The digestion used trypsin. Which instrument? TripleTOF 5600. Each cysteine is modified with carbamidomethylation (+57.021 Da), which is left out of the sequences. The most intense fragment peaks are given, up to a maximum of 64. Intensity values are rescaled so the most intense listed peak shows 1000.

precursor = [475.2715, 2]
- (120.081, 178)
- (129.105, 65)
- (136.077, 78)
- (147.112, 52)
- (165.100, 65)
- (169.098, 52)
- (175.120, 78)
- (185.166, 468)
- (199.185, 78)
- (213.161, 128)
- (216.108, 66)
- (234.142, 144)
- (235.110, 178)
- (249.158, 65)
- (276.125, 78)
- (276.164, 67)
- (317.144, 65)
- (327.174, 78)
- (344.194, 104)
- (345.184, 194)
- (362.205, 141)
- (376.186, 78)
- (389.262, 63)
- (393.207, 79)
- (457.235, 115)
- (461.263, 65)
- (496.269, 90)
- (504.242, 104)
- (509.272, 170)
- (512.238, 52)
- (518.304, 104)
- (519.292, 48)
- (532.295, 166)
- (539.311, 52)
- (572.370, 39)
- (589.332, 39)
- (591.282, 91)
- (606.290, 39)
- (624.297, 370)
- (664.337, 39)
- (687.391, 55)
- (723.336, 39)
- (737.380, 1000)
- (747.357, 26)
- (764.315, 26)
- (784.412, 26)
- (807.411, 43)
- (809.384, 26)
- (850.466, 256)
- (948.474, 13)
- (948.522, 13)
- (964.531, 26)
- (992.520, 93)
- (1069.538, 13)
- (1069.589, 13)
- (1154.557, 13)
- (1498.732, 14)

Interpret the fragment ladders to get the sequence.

The precursor, m/z 475.2715 with charge state 2+, has neutral mass 948.528 Da.

y series, C-terminal residue first, counted from water plus a proton (19.018):
y1 147.112: +128.094 = K
y2 234.142: +87.030 = S
y3 362.205: +128.063 = Q
y4 509.272: +147.067 = F
y5 624.297: +115.025 = D
y6 737.380: +113.083 = L/I
y7 850.466: +113.086 = L/I
Delta mass, final y ion to intact peptide (MH+): 99.07 = V

Result: VLLDFQSK, 948.528 Da (calculated). The mass differences alone cannot distinguish L from I.

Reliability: 99%
Interpreted peaks:
ion	m/z
imm F	120.081
y1	147.112
a2	185.166
b2	213.161
y2	234.142
y3-H2O	344.194
y3	362.205
internal LDF	376.186
internal LDFQ	504.242
y4	509.272
y5-H2O	606.290
y5	624.297
y6	737.380
y7	850.466